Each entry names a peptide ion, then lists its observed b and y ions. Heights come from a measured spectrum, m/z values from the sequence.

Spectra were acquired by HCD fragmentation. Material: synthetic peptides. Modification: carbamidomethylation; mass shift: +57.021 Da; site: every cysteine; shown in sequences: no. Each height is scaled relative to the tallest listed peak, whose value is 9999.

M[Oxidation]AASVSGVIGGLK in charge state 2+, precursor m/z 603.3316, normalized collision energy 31
147.1128, 2113 y1
219.0798, 9999 b2
260.1969, 603 y2
290.1169, 5776 b3
317.2183, 554 y3
374.2398, 2368 y4
377.1489, 1440 b4
476.2173, 321 b5
487.3239, 1725 y5
643.4138, 2585 y7
730.4457, 7782 y8
829.5142, 3344 y9
916.5462, 8193 y10
987.5833, 5268 y11
1058.6205, 1072 y12

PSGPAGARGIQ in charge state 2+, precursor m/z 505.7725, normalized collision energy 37
147.0764, 1492 y1
185.0921, 1723 b2
242.1135, 937 b3
260.1605, 97 y2
376.1959, 136 b9^2
385.2194, 1402 y8^2
413.7301, 190 y9^2
473.2831, 324 y4
544.3202, 540 y5
601.3416, 3486 y6
672.3787, 3569 y7
769.4315, 3237 y8
826.4530, 6816 y9
864.4686, 157 b10
913.4850, 9999 y10

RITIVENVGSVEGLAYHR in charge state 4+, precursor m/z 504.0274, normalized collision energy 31
175.1190, 2199 y1
186.1237, 1820 b3^2
273.6428, 235 y4^2
292.2000, 141 b5^2
312.1779, 1867 y2
356.7213, 151 b6^2
358.6956, 873 y6^2
371.2401, 1755 b3
423.2169, 1286 y7^2
463.2769, 654 b8^2
472.7511, 1339 y8^2
475.2412, 2934 y3
484.3242, 9999 b4
516.2671, 1337 y9^2
544.7778, 5273 y10^2
546.2783, 5659 y4
548.2898, 474 y15^3
583.3926, 7294 b5
594.3120, 983 y11^2
651.3335, 839 y12^2
659.3624, 1323 y5
712.4352, 5502 b6
715.8548, 201 y13^2
716.3839, 8974 y6
826.4781, 8056 b7
845.4265, 7602 y7
944.4948, 1197 y8
1031.5269, 641 y9
1088.5483, 1716 y10

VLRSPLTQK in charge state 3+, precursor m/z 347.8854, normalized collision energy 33
147.1128, 9999 y1
213.1598, 1089 b2
228.6501, 1843 b4^2
275.1714, 2595 y2
277.1765, 3269 b5^2
369.2609, 3318 b3
376.2191, 7309 y3
415.2481, 1855 y7^2
456.2929, 7909 b4
471.7902, 5639 y8^2
489.3031, 1346 y4
586.3559, 545 y5
666.4297, 901 b6
673.3879, 1242 y6

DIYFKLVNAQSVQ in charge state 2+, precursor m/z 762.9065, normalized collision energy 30
147.0764, 9999 y1
229.1183, 3178 b2
246.1448, 2690 y2
333.1768, 714 y3
392.1816, 3051 b3
440.2524, 96 b7^2
461.2354, 568 y4
497.2738, 133 b8^2
532.2725, 250 y5
532.7924, 266 b9^2
539.2500, 1028 b4
640.3377, 338 b11^2
646.3155, 204 y6
667.3450, 601 b5
745.3839, 102 y7
780.4291, 1996 b6
858.4680, 57 y8
879.4974, 2113 b7
986.5629, 311 y9
993.5404, 712 b8
1064.5775, 644 b9
1133.6313, 611 y10
1192.6361, 246 b10
1279.6681, 310 b11
1296.6947, 167 y11
1378.7366, 118 b12

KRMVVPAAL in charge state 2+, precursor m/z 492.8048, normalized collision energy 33
132.1019, 8739 y1
203.1390, 6459 y2
274.1761, 730 y3
307.6940, 601 b5^2
356.2203, 2129 b6^2
371.2289, 2868 y4
391.7389, 5961 b7^2
427.2575, 4189 b8^2
515.3123, 2090 b4
614.3807, 9999 b5
782.4705, 9784 b7
853.5076, 5878 b8

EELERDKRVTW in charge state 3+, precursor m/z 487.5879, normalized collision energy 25
205.0972, 1778 y1
259.0925, 1036 b2
306.1448, 529 y2
345.2083, 2744 y5^2
372.1765, 76 b3
402.7218, 103 y6^2
480.7723, 2015 y7^2
501.2191, 58 b4
528.7753, 172 b8^2
545.2936, 2964 y8^2
561.3143, 480 y4
578.3094, 303 b9^2
601.8356, 9999 y9^2
628.8333, 4467 b10^2
666.3569, 2983 y10^2
689.4093, 317 y5
772.3472, 615 b6
804.4363, 151 y6

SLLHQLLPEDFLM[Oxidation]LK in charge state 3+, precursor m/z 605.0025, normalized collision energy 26
147.1128, 106 y1
201.1234, 180 b2
260.1969, 124 y2
290.1661, 39 b5^2
334.1960, 109 y5^2
346.7081, 803 b6^2
391.7095, 22 y6^2
403.2502, 549 b7^2
407.2323, 302 y3
451.2664, 238 b4
451.7766, 204 b8^2
504.7572, 9999 y8^2
516.2979, 52 b9^2
520.3163, 556 y4
561.2992, 369 y9^2
573.8113, 50 b10^2
579.3250, 804 b5
667.3848, 572 y5
692.4090, 5043 b6
750.4000, 35 y12^2
782.4117, 1384 y6
805.4930, 3969 b7
806.9420, 127 y13^2
911.4543, 792 y7
1008.5070, 4536 y8
1031.5884, 47 b9
1121.5911, 42 y9
1146.6154, 72 b10

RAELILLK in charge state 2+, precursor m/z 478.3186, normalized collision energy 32
147.1128, 4050 y1
228.1455, 60 b2
260.1969, 2705 y2
292.1818, 218 b5^2
348.7238, 209 b6^2
357.1881, 399 b3
373.2809, 646 y3
470.2722, 2043 b4
486.3650, 120 y4
583.3562, 7138 b5
599.4490, 98 y5
696.4403, 9999 b6
728.4916, 63 y6
799.5287, 131 y7
809.5244, 3579 b7